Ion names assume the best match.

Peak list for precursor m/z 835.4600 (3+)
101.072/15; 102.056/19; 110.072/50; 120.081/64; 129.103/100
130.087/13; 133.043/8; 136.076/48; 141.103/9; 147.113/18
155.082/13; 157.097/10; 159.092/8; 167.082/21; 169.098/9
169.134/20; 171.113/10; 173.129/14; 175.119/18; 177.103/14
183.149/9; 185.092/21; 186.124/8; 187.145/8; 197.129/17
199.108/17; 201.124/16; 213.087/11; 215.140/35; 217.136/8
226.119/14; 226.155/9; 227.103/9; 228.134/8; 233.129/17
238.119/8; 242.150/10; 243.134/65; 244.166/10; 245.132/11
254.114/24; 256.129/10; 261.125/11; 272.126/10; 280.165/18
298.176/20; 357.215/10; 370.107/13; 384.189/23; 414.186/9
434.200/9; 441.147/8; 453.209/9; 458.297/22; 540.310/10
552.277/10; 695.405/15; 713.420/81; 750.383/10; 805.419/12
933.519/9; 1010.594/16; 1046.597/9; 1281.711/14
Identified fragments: y1 147.113, y4 458.297, y7 713.420, y7²⁺ 357.215, y10 1010.594, y13 1281.711, b2 243.134, y1-H2O 129.103, y1-NH3 130.087, y7-H2O 695.405, y11-H2O²⁺ 540.310, a2 215.140, internal PTG-H2O 238.119, internal PSS-H2O 254.114, internal PTG 256.129, internal PSS 272.126, internal PVT-H2O 280.165, internal PVT 298.176, internal PTGQ 384.189, imm(Q) 101.072, imm(E) 102.056
Likeliest peptide: IEIPVTPTGQSVPSSPSIPGTPTLK isolated at M+1 [fairly high]
Mods: none; Chemical formula: C112H187N27O37; Explained intensity: 47%; Bond coverage: 6 of 24; Residues the ladder does not order: I1-E2, I3-V12, P13-S15, P16-I18, P19-T21, P22-L24

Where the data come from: Sample source (organism): Homo sapiens. Recorded for this sample: material: peripheral blood mononuclear cells; treatment: inflammatory stimulation plus dexamethasone; extract: nuclear proteins; method: Q Exactive LC-MS/MS. Proteolysis was carried out with trypsin. Fragmentation was carried out by HCD.